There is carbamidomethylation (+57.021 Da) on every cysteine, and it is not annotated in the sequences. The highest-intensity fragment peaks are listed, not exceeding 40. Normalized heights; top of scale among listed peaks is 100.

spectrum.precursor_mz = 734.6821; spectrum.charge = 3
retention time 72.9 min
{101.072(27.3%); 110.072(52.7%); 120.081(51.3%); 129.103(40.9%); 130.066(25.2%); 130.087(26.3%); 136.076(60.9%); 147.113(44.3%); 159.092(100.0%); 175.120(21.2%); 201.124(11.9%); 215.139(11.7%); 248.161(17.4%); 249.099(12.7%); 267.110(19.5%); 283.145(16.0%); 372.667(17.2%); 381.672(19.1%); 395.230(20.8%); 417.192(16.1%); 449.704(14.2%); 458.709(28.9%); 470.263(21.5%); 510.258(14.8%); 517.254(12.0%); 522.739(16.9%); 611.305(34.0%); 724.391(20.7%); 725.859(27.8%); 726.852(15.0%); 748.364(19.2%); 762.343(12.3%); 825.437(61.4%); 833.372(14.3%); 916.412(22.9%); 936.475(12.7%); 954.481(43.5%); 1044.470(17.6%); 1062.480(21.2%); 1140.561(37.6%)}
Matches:
1. EHIHMNATQWETLTDFTK [firm]
Molecular formula: C97H144N26O31S; Monoisotopic mass: 2201.0212 Da; Mass error: +1.5 ppm; Cleavages seen: 13 of 17; From protein: DNA/RNA-binding protein KIN17 (KIN, O60870); Species: Homo sapiens; Precursor neutral mass: 2201.024 Da; Order not fixed by the main ion series: E1-H2, I3-H4, M5-N6, T8-Q9
Identified fragments:
m/z 101.07: immonium Q
m/z 110.07: immonium H
m/z 120.08: immonium F
m/z 129.10: y1-H2O
m/z 130.09: y1-NH3
m/z 147.11: y1
m/z 159.09: immonium W
m/z 215.14: TL internal
m/z 248.16: y2
m/z 249.10: b2-H2O
m/z 267.11: b2
m/z 372.67: b6-H2O^2+
m/z 381.67: b6^2+
m/z 395.23: y3
m/z 417.19: b7^2+
m/z 458.71: b8-H2O^2+
m/z 510.26: y4
m/z 517.25: b4
m/z 522.74: b9-H2O^2+
m/z 611.31: y5
m/z 724.39: y6
m/z 762.34: b6
m/z 825.44: y7
m/z 833.37: b7
m/z 916.41: b8-H2O
m/z 936.48: y8-H2O
m/z 954.48: y8
m/z 1044.47: b9-H2O
m/z 1062.48: b9
m/z 1140.56: y9

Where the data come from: organism=Homo sapiens. Peptides were generated by digestion with trypsin. Method used for fragmentation: HCD.